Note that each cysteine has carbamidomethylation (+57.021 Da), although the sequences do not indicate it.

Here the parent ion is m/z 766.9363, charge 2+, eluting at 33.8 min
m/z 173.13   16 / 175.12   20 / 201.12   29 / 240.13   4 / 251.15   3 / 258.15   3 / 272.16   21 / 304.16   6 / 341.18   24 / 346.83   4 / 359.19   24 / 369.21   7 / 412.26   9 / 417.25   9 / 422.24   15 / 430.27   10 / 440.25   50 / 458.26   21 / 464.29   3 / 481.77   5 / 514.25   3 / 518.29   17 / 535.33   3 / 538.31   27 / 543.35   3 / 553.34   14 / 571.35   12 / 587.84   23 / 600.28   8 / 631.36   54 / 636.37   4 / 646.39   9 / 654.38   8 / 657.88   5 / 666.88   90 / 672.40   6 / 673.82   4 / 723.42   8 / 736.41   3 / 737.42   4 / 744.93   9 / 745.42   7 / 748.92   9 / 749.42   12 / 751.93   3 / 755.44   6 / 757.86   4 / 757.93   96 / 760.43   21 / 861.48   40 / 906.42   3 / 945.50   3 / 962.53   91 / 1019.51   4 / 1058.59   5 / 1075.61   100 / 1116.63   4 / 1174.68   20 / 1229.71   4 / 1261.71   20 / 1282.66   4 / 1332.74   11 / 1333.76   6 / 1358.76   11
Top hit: SLASVLTTNKTLER (firm)
Chemical formula: C65H117N19O23; Precursor mass error: +0.7 ppm; Bonds covered: 13 of 13; Precursor neutral mass: 1531.858 Da; Order taken from the database: none
Assignments:
m/z 173.13   16 <a2> / 175.12   20 <y1> / 201.12   29 <b2> / 240.13   4 <int ASV-H2O> / 251.15   3 <?> / 258.15   3 <int ASV> / 272.16   21 <b3> / 304.16   6 <y2> / 341.18   24 <b4-H2O> / 346.83   4 <?> / 359.19   24 <b4> / 369.21   7 <?> / 412.26   9 <?> / 417.25   9 <y3> / 422.24   15 <y7-H2O²⁺> / 430.27   10 <a5> / 440.25   50 <b5-H2O> / 458.26   21 <b5> / 464.29   3 <?> / 481.77   5 <y8²⁺> / 514.25   3 <?> / 518.29   17 <y4> / 535.33   3 <?> / 538.31   27 <y9²⁺> / 543.35   3 <a6> / 553.34   14 <b6-H2O> / 571.35   12 <b6> / 587.84   23 <y10²⁺> / 600.28   8 <?> / 631.36   54 <y11²⁺> / 636.37   4 <?> / 646.39   9 <y5> / 654.38   8 <b7-H2O> / 657.88   5 <y12-H2O²⁺> / 666.88   90 <y12²⁺> / 672.40   6 <b7> / 673.82   4 <?> / 723.42   8 <y13²⁺> / 736.41   3 <?> / 737.42   4 <?> / 744.93   9 <?> / 745.42   7 <?> / 748.92   9 <?> / 749.42   12 <?> / 751.93   3 <?> / 755.44   6 <b8-H2O> / 757.86   4 <?> / 757.93   96 <prec-H2O²⁺> / 760.43   21 <y6> / 861.48   40 <y7> / 906.42   3 <?> / 945.50   3 <y8-NH3> / 962.53   91 <y8> / 1019.51   4 <?> / 1058.59   5 <y9-NH3> / 1075.61   100 <y9> / 1116.63   4 <b11> / 1174.68   20 <y10> / 1229.71   4 <b12> / 1261.71   20 <y11> / 1282.66   4 <?> / 1332.74   11 <y12> / 1333.76   6 <?> / 1358.76   11 <b13>

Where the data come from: Conditions of this sample: run type: standard. Dissociation method: HCD. The peptides are synthetic standards.